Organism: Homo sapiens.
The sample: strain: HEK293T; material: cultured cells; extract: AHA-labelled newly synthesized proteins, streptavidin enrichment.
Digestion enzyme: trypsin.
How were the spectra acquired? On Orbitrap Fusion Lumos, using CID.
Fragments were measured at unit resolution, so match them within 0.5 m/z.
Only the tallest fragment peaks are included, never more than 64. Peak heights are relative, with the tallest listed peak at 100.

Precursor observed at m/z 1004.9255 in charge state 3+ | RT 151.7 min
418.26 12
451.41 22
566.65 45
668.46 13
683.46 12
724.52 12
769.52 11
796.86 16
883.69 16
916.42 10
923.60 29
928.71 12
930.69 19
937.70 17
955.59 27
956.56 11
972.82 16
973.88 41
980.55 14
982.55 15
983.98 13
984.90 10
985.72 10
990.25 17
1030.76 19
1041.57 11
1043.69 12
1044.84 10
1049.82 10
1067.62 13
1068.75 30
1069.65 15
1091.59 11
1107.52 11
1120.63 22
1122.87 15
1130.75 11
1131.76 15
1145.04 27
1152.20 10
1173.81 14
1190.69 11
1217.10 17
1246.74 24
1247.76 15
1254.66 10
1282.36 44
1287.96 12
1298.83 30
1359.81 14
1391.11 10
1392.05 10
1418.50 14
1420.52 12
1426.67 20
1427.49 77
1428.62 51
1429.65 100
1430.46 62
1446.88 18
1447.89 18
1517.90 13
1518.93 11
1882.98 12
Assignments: y1+ (451.41) | y2+ (883.69) | y3+ (1030.76) | y4+ (1131.76) | y4++ (566.65) | y5+ (1246.74) | y6+ (1359.81) | y7+ (1446.88) | y8+ (1517.90) | y11++ (916.42) | y15++ (1122.87) | y17++ (1217.10) | b1+ (418.26) | b3+ (668.46) | b4+ (769.52) | b5+ (955.59) | b6+ (1068.75) | b5+ M+1 (956.56) | b6+ M+1 (1069.65) | y5+ M+1 (1247.76) | y7+ M+1 (1447.89) | y8+ M+1 (1518.93)
Top candidate: [TMTpro]-LYSTWIGGSILASLDTFK[TMTpro]K[TMTpro] - very strong
Elemental formula: C123[13C]21H229N25[15N]6O37 | Theoretical neutral mass: 3011.7517 Da | Error: +1.0 ppm | Explained intensity: 30% | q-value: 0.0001